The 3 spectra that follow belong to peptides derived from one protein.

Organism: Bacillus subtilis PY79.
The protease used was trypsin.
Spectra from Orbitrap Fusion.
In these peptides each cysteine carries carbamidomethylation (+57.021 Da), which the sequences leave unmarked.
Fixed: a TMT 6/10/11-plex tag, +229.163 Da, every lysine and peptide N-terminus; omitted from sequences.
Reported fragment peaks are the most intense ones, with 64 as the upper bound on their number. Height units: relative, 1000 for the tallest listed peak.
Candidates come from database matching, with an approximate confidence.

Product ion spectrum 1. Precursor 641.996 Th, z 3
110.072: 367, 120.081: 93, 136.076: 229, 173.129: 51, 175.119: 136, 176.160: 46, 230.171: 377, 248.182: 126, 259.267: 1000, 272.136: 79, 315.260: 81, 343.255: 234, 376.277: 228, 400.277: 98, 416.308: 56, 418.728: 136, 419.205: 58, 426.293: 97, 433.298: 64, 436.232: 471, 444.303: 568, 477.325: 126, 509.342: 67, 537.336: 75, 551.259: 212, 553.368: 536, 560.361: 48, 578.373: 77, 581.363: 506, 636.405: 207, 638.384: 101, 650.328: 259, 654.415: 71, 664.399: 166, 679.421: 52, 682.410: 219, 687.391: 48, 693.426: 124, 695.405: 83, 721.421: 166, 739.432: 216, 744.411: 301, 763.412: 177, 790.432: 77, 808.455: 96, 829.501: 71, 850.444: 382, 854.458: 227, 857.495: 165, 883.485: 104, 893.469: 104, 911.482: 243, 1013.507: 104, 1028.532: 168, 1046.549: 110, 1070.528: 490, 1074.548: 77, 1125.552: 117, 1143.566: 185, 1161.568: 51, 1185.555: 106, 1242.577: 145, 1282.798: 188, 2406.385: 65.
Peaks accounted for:
y1 175.119
y3 436.232
y4 551.259
y5 650.328
y6 763.412
y7 850.444
y8 1013.507
y9 1070.528
y10 1185.555
y11 1242.577
b1 343.255
b2 444.303
b3 581.363
b4 682.410
b5 739.432
b6 854.458
b7 911.482
b8 1074.548
b9 1161.568
y2-NH3 272.136
y3-NH3 419.205
b2-H2O 426.293
b4-H2O 664.399
b5-H2O 721.421
b6-H2O²⁺ 418.728
b7-H2O 893.469
b9-H2O 1143.566
a1 315.260
a2 416.308
a3 553.368
a4 654.415
a7 883.485
a8 1046.549
Imm-H 110.072
Imm-F 120.081
Imm-Y 136.076
whole tag 230.171
Sequence: LTHTGDGYSLVDFNR
How sure: secure
Lower-ranked matches: none close

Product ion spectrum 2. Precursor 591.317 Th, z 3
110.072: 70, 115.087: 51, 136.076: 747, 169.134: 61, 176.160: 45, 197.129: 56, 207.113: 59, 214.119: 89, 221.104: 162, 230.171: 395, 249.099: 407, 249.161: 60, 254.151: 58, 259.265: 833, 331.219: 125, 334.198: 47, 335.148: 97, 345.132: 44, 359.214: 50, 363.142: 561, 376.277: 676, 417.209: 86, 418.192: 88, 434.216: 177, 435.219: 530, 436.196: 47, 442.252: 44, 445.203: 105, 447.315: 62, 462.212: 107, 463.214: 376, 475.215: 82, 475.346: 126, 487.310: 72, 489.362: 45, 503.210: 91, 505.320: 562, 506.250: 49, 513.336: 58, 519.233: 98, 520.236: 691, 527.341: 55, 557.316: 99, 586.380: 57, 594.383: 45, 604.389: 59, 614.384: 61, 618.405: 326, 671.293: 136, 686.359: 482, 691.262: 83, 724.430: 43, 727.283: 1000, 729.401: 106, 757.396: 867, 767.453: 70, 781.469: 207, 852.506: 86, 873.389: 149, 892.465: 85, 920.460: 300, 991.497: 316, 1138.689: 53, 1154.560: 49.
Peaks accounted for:
y1 376.277
y2 505.320
y3 618.405
y4 781.469
y5 852.506
b1 331.219
b3 557.316
b4 686.359
b5 757.396
b6 920.460
b7 991.497
b8 1154.560
y2-H2O 487.310
a5 729.401
a6 892.465
Imm-Y 136.076
whole tag 230.171
Sequence: TPEEAYAYLEK
How sure: probable
Lower-ranked matches: none close

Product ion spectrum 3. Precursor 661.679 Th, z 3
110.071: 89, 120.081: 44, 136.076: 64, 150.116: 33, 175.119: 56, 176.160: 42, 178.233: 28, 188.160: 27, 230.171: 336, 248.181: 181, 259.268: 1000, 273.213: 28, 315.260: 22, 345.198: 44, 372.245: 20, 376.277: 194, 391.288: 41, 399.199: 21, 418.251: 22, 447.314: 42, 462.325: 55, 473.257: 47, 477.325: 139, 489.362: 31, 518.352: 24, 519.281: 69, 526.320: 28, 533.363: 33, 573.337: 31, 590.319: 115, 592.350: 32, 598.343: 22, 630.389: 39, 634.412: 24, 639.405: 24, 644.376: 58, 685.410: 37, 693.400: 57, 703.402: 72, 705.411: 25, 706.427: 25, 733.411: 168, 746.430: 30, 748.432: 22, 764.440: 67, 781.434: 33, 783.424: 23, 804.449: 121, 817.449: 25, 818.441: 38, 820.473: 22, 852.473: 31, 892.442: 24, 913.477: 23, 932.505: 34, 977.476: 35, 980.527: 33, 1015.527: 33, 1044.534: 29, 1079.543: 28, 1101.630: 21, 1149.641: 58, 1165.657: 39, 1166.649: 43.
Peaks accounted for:
y1 376.277
y2 477.325
y3 592.350
y4 693.400
y5 764.440
b2 372.245
b3 519.281
b4 590.319
b5 703.402
b6 817.449
b7 977.476
y5-H2O 746.430
b4-CH4SO 526.320
b5-CH4SO 639.405
b7-CH4SO 913.477
a1 273.213
whole tag 230.171
Sequence: AAM(ox)ALNCEIATDTK
How sure: secure
Lower-ranked matches: none close

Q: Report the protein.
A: Aspartyl/glutamyl-tRNA(Asn/Gln) amidotransferase subunit B (gatB, O30509).

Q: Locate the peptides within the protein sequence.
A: AAMALNCEIATDTK (62-75), LTHTGDGYSLVDFNR (130-144), TPEEAYAYLEK (160-170).

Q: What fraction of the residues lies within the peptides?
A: 40 of 476 amino acid residues (8%).